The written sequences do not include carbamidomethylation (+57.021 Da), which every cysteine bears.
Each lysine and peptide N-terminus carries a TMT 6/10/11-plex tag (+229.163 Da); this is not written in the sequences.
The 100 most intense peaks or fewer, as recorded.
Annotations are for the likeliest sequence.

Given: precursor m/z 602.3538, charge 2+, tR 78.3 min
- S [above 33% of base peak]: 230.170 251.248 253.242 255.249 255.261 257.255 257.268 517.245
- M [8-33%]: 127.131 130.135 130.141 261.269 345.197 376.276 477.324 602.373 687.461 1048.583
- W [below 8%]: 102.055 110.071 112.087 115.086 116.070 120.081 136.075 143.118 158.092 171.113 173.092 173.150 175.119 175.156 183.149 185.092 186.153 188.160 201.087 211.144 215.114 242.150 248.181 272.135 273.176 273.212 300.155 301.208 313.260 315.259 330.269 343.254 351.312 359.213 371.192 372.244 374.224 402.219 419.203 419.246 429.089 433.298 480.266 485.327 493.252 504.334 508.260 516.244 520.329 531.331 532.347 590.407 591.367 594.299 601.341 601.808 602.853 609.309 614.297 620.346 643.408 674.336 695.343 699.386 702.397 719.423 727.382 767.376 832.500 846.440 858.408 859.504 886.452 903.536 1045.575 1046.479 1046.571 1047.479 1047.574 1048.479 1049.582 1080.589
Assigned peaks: 376.276: y1 | 477.324: y2 | 590.407: y3 | 687.461: y4 | 859.504: y6 | 345.197: b1 | 402.219: b2 | 517.245: b3 | 614.297: b4 | 727.382: b5 | 374.224: a2 | 699.386: a5 | 230.170: whole tag | 127.131: reporter ion | 130.135: reporter ion | 130.141: reporter ion
What it could be:
#1 DGDPLTK - 99%
Modifications: only the fixed ones; Chemical formula: C47[13C]8H92N10[15N]2O17; Error: +1.5 ppm; Share of listed intensity explained: 27%; Bonds covered: 6 of 6; Protein: Lactoylglutathione lyase (A0A3Q2CG04); Precursor neutral mass: 1202.693 Da; Residues the ladder does not order: none

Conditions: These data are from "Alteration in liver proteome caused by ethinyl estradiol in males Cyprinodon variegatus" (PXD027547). The sample material stems from Cyprinodon variegatus. Experimental condition: run type: fraction series; material: liver; sex: male; TMT mix: 5 ethinyl estradiol 100 ng/L pools and 5 solvent control (DMSO) pools; time: 7 days exposure. The peptides come from proteins digested with trypsin. Measured on LTQ Orbitrap Elite.